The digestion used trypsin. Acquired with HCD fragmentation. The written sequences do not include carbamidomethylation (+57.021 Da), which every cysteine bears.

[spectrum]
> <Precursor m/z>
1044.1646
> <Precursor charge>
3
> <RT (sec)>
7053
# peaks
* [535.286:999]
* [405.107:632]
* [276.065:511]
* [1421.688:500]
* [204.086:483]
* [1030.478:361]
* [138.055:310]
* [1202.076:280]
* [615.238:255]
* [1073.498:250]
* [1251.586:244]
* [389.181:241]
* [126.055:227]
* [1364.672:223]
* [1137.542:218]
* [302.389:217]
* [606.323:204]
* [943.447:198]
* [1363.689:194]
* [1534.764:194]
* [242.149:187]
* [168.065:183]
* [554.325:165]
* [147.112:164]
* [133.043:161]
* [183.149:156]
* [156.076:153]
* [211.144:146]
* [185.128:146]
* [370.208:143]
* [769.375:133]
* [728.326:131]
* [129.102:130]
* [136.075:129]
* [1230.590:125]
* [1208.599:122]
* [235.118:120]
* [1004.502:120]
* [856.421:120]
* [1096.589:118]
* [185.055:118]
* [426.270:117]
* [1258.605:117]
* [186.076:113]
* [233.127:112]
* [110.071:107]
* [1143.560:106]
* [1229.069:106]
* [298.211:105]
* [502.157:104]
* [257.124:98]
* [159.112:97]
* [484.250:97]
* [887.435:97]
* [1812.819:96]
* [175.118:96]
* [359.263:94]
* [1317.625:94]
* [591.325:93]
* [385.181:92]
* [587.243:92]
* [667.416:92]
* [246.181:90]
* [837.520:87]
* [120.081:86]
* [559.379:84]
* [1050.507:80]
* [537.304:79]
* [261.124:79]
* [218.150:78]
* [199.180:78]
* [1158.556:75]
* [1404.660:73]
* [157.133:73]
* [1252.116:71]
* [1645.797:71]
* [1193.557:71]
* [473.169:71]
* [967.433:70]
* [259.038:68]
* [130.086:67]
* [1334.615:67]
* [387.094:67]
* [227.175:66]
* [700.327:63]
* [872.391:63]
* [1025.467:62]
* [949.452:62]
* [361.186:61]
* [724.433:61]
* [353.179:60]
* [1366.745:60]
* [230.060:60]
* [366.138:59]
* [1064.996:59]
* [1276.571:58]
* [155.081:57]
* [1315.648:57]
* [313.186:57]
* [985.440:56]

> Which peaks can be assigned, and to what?
- H immonium, 110.071
- F immonium, 120.081
- y1-H2O, 129.102
- y1-NH3, 130.086
- a1, 133.043
- Y immonium, 136.075
- y1, 147.112
- internal PG, 155.081
- internal PL-CO, 183.149
- internal LI-CO, 199.180
- internal PL, 211.144
- y2, 218.150
- internal LI, 227.175
- internal PH, 235.118
- b2, 276.065
- b3-H2O, 387.094
- internal YAPG, 389.181
- b3, 405.107
- b4, 502.157
- y5, 535.286
- a5, 587.243
- y6, 606.323
- b5, 615.238
- a6, 700.327
- b6, 728.326
- y7, 769.375
- y8, 856.421
- b8, 872.391
- y9, 943.447
- y10, 1030.478
- y21-NH3²⁺, 1064.996
- y21²⁺, 1073.498
- y11, 1143.560
- y23²⁺, 1158.556
- y24-NH3²⁺, 1193.557
- y24²⁺, 1202.076
- y12, 1230.590
- y25²⁺, 1258.605
- y13, 1317.625
- y27²⁺, 1363.689
- y14, 1404.660
- y18, 1812.819

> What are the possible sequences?
1) CDEPLISGLPHVSFSSSSSLSSSYAPGYAK | 0.99
Probably co-isolated: AILQQLGLNSTCDDSILVK, 2+, precursor 1044.56. Ions: b2 185.128, y2 246.181, b3 298.211, y3 359.263, b4 426.270, b5 554.325, y5 559.379, b6 667.416, b7 724.433, b8 837.520, y8 949.452, y9 1050.507, y10 1137.542, y11 1251.586, y12 1364.672, y13 1421.688, y14 1534.764